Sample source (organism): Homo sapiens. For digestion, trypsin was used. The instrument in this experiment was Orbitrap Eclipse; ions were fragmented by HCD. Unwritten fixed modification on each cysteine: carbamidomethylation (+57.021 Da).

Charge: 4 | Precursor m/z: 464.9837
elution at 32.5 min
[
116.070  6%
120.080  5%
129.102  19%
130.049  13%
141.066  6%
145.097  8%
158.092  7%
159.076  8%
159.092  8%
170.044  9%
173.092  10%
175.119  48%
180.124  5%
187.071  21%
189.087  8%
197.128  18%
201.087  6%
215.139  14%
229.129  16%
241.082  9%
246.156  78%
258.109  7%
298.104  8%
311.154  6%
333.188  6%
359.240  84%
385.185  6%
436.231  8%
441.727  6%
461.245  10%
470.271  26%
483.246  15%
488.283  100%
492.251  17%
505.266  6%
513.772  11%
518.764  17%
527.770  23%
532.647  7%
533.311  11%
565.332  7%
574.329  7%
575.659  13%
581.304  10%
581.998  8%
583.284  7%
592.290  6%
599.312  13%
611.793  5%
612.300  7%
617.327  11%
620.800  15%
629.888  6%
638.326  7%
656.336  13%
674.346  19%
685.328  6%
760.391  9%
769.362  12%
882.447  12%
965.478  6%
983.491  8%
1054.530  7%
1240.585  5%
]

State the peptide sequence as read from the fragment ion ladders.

With a charge of 4+, the precursor at m/z 464.9837 amounts to 1855.906 Da as a neutral molecule.

y series | from C-terminus | start H2O + H+ (19.018):
y1 175.119: +156.101 = R
y2 246.156: +71.037 = A
y3 359.240: +113.084 = L/I
y4 488.283: +129.043 = E
y5 617.327: +129.044 = E
y6 674.346: +57.019 = G
Step from the final y ion to the whole peptide (MH+): 1182.57 = residues not identified by this step

The b ions, taken from the N-terminus, build up from a proton (1.007):
b2 189.087: +188.080 = possibly G + M, or S + T (order not shown)
b ion 769.362: +580.275 = residues not identified by this step
b ion 882.447: +113.085 = L/I
b ion 983.491: +101.044 = T
b ion 1054.530: +71.039 = A
b ion 1240.585: +186.055 = possibly A + D, or E + G (order not shown)

Joining the ladders at b 1054.530 and y 674.346: 129.04 = E

Result: <188.080><580.275>LTAEGEELAR, incomplete where a mass is shown. Read L as L or I.

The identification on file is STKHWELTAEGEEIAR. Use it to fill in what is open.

ST weighs 188.080, for the gap of 188.080.
KHWE weighs 580.276, for the gap of 580.275.
Calculated mass 1855.906 Da; observed 1855.906 Da.

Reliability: almost certain, 99%
Fragment assignments: 488.28 -> y4, 359.24 -> y3, 246.16 -> y2, 175.12 -> y1, 470.27 -> y4-H2O, 527.77 -> b9 2+, 187.07 -> internal EG, 674.35 -> y6, 197.13 -> internal LT-H2O, 518.76 -> b9-H2O 2+, 492.25 -> b8 2+, 229.13 -> y2-NH3, 620.80 -> b11 2+, 483.25 -> b8-H2O 2+, 215.14 -> internal LT, 656.34 -> y6-H2O, 599.31 -> y5-H2O, 882.45 -> b7, 769.36 -> b6, 617.33 -> y5, 173.09 -> internal TA, 159.08 -> internal EG-CO, 983.49 -> b8, 145.10 -> internal TA-CO, 436.23 -> b4-H2O, 189.09 -> b2, 158.09 -> y1-NH3, 258.11 -> internal AEG, 612.30 -> b11-H2O 2+ isotope, 583.28 -> b10-H2O 2+, 1054.53 -> b9, 201.09 -> internal AE, 441.73 -> b7 2+, 965.48 -> b8-H2O, 592.29 -> b10 2+, 385.19 -> b6 2+, 685.33 -> b12 2+, 611.79 -> b11-H2O 2+, 180.12 -> y3 2+, 1240.59 -> b11
Likely interfering peptide: LEQDIKKLKADLQASR [z=4] - 333.19 -> y3, 461.25 -> y4, 574.33 -> y5, 760.39 -> y7